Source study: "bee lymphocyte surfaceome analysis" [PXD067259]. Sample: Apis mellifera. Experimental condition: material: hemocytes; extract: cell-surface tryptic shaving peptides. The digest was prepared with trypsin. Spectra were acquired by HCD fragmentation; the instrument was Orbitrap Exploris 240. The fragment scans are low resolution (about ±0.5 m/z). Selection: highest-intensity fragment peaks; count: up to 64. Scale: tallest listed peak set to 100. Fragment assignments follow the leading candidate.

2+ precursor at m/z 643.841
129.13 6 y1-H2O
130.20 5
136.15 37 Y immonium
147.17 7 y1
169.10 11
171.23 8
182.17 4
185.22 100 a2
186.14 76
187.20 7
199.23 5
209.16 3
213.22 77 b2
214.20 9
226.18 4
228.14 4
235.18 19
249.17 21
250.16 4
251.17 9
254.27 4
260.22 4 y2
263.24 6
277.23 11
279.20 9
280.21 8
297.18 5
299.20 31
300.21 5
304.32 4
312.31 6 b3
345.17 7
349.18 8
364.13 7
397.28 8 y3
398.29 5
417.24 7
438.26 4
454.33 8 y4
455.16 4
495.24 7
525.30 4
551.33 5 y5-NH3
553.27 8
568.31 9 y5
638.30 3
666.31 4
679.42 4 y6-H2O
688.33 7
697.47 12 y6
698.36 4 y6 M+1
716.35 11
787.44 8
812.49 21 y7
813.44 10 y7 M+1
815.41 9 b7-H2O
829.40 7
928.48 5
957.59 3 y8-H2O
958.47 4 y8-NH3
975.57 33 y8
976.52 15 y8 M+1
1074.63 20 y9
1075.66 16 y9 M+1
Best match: LVVYDENGHLK
Estimated probability: 99%
PTMs: none
Calculated mass: 1285.6667 Da
Matched intensity: 53%
Backbone bonds with an ion: 9 of 10
Source protein: Larval-specific very high density lipoprotein precursor (726182, A0A7M6UWP8)
Residues: 108-118